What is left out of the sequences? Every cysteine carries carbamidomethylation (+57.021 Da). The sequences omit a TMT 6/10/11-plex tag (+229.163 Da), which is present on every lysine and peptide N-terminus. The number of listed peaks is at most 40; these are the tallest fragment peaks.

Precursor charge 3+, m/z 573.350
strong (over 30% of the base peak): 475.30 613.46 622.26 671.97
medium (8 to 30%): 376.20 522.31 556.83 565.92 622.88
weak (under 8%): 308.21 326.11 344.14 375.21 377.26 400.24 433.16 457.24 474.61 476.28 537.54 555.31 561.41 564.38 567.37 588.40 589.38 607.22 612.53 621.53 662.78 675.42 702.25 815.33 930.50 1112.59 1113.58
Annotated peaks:
613.46	b9-H2O++
671.97	b10++
475.30	y2
622.26	b9++
376.20	y1
522.31	b7++
567.37	precursor-H2O+++
476.28	y2 isotope
588.40	y3
675.42	y4
377.26	y1 isotope
930.50	b6
561.41	a3
Candidate sequences:
#1 ETELLDLSLVK [near certain, 99%]
PTMs: only the fixed ones
Formula: C72[13C]8H138N14[15N]2O24
Calculated monoisotopic mass: 1717.0279 Da
Share of listed intensity explained: 81%
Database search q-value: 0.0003
Protein match: 1-phosphatidylinositol 4,5-bisphosphate phosphodiesterase beta-1 (PLCB1, Q9NQ66)
Species: Homo sapiens
Measured neutral mass: 1717.028 Da
Stretches of unproven order: E1-D6

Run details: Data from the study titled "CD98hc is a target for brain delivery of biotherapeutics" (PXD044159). Source species: Homo sapiens. Protease for the digest: trypsin. Run on Orbitrap Fusion, fragmented with CID. Low-resolution MS/MS; allow 0.5 m/z on fragment masses.